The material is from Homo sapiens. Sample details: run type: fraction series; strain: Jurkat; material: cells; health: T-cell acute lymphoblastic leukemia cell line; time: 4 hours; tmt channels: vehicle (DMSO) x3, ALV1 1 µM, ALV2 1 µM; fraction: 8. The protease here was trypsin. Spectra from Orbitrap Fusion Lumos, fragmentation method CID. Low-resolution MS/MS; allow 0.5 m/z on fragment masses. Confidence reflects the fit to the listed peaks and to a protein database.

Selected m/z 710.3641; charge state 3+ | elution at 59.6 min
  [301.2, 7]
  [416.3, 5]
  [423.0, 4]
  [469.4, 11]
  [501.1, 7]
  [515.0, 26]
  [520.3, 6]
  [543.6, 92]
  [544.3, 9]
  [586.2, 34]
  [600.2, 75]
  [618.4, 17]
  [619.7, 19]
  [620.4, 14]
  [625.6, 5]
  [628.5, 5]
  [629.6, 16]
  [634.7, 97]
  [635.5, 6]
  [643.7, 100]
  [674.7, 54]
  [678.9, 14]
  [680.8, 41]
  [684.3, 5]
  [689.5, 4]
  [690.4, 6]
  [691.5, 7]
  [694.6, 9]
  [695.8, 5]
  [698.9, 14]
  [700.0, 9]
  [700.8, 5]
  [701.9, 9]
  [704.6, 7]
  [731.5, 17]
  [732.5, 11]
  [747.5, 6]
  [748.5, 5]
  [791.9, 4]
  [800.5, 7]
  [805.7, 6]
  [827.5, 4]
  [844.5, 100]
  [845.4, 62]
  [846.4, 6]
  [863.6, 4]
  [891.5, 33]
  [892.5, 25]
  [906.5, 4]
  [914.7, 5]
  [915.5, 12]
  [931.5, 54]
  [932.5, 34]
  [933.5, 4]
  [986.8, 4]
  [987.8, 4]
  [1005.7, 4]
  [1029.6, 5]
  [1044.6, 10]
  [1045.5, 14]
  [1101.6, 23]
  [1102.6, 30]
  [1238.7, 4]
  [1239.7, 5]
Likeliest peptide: [TMT6plex]-APGYIC[Carbamidomethyl]HGLSPGGLSNGSR, very high
Modifications: a TMT 6/10/11-plex tag on the N-terminus and carbamidomethylation on C6
Chemical formula: C88[13C]4H146N27[15N]O28S
Calculated monoisotopic mass: 2128.0687 Da
Cleavages seen: 9 of 18
Source protein: Protein-glucosylgalactosylhydroxylysine glucosidase (PGGHG, Q32M88)
Observed mass: 2128.070 Da
Stretches of unproven order: A1-Y4, P11-G12, G13-L14, S15-R19
Peak labels:
y5: 520.3
y7: 690.4
y9: 844.5
y9^2: 423.0
y10: 931.5
y11: 1044.6
y12: 1101.6
y13: 1238.7
y13^2: 619.7
b4: 618.4
b5: 731.5
b6: 891.5
b7^2: 515.0
b8^2: 543.6
b9^2: 600.2
b10^2: 643.7
b14^2: 805.7
y4-NH3: 416.3
y9-NH3: 827.5
y9+i: 845.4
y10+i: 932.5